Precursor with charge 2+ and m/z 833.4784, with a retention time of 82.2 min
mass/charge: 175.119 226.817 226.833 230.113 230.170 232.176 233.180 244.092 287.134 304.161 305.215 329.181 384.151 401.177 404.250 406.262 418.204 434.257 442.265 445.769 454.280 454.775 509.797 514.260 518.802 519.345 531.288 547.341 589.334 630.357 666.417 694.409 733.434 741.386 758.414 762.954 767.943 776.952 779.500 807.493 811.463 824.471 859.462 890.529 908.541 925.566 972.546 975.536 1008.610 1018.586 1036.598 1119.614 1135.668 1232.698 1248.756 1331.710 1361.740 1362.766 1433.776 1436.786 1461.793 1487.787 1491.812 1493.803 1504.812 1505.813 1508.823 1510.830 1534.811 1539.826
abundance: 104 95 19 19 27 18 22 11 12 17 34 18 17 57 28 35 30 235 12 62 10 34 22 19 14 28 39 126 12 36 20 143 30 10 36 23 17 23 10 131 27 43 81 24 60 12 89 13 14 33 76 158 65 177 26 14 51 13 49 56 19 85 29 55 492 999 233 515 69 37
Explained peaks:
  175.12 y1
  304.16 y2
  418.20 y3
  531.29 y4
  630.36 y5
  758.41 y6
  859.46 y7
  972.55 y8
  1119.61 y9
  1232.70 y10
  434.26 b1
  547.34 b2
  694.41 b3
  807.49 b4
  908.54 b5
  1036.60 b6
  1135.67 b7
  1248.76 b8
  287.13 y2-NH3
  401.18 y3-NH3
  514.26 y4-NH3
  741.39 y6-NH3
  890.53 b5-H2O
  1018.59 b6-H2O
  406.26 a1
  519.35 a2
  666.42 a3
  779.50 a4
  1008.61 a6
  824.47 precursor-H2O(2+)
  329.18 TQV internal
  442.27 LTQV internal
  305.22 tag ion
Top hit: [+304.2071]-EIFLTQVINER
Est. probability: 99%
Modified residues: a TMTpro tag on the N-terminus
Intensity explained: 38%
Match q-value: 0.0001
Source protein: Putative methyl accepting chemotaxis protein (Bd1340, Q6MNB9)
Protein positions: 58-68
Organism: Bdellovibrio bacteriovorus
Residues the ladder does not order: none

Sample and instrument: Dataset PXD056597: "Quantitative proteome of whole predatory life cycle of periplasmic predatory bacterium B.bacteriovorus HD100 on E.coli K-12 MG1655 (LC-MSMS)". The sample is from Bdellovibrio bacteriovorus HD100. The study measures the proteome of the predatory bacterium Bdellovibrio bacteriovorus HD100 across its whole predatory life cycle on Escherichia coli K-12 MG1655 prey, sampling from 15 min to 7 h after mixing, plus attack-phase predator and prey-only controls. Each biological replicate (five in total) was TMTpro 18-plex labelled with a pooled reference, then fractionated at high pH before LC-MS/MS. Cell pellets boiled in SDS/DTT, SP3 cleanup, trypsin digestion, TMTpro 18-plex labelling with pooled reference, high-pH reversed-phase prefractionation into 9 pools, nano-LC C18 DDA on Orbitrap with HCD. Experimental condition: strain: HD100 and K-12 MG1655; material: cell pellet; genotype: wild type; medium: Ca/HEPES buffer. Digestion enzyme: trypsin. What were the spectra measured on? Orbitrap Fusion Lumos.